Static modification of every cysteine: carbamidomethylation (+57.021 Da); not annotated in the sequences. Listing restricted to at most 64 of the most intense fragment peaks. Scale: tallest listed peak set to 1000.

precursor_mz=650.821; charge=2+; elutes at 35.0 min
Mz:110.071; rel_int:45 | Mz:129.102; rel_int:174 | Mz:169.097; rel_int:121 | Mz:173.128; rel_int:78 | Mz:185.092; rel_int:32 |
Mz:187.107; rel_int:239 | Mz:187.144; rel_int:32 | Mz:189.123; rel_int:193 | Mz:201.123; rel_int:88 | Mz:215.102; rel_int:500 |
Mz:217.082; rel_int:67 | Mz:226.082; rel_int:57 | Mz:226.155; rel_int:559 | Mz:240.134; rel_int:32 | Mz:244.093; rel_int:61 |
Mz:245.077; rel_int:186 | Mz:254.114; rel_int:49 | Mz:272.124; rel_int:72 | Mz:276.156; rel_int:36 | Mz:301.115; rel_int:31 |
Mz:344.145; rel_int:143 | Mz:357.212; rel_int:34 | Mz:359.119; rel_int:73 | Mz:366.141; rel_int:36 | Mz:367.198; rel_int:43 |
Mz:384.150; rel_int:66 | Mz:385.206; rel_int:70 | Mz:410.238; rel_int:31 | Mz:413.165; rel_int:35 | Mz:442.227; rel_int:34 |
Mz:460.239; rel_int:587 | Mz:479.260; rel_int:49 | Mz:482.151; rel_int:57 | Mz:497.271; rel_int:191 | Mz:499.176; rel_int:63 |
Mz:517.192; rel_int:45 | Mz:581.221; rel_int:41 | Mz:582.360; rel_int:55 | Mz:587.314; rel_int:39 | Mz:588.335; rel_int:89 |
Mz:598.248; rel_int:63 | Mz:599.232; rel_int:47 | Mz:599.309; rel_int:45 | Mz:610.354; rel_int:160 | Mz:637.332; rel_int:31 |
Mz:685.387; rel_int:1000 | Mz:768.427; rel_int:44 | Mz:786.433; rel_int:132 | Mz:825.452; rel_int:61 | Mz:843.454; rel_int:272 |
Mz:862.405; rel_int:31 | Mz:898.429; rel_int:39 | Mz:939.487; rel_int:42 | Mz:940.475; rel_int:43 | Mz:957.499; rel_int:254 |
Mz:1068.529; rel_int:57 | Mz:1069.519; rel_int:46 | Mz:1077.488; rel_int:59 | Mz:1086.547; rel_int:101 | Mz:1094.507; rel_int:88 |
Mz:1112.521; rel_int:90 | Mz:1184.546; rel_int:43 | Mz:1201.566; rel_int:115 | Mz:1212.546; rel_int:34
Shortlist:
#1 VDENGTPKPSSLG (very strong, 99%)
Matched intensity: 84%
Bonds covered: 10 of 12
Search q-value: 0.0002
Source protein: Lectin (LE1, P05046)
Residues: 69-81
Taxon: Glycine max
Measured neutral mass: 1299.627 Da
Cleavage: one end was not made by the enzyme
Fragment assignments: 173.128 is int SL-28 | 185.092 is int PS | 187.107 is a2 | 189.123 is y2 | 201.123 is int SL | 215.102 is b2 | 217.082 is int DE-28 | 226.082 is int EN-18 | 226.155 is int PK | 244.093 is int EN | 245.077 is int DE | 254.114 is int PSS-18 | 272.124 is int PSS | 276.156 is y3 | 301.115 is int ENG | 344.145 is b3 | 359.119 is int DEN | 385.206 is y8-17^2 | 410.238 is int PKPS | 442.227 is y5-18 | 460.239 is y5 | 497.271 is int PKPSS | 588.335 is y6 | 598.248 is b6-18 | 599.232 is b6-17 | 610.354 is int PKPSSL | 685.387 is y7 | 768.427 is y8-18 | 786.433 is y8 | 825.452 is y9-18 | 843.454 is y9 | 939.487 is y10-18 | 940.475 is y10-17 | 957.499 is y10 | 1068.529 is y11-18 | 1069.519 is y11-17 | 1086.547 is y11 | 1094.507 is b11-18 | 1112.521 is b11 | 1184.546 is y12-17 | 1201.566 is y12

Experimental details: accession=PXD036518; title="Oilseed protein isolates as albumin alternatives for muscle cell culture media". Experimental condition: organism: Glycine max; material: soybean protein isolate; extract: alkaline extraction, acid precipitation, soluble at pH 7.2, ultrafiltration 3 kDa. The protease here was trypsin. The peptide ions were fragmented by HCD; the mass spectrometer was Orbitrap Exploris 480.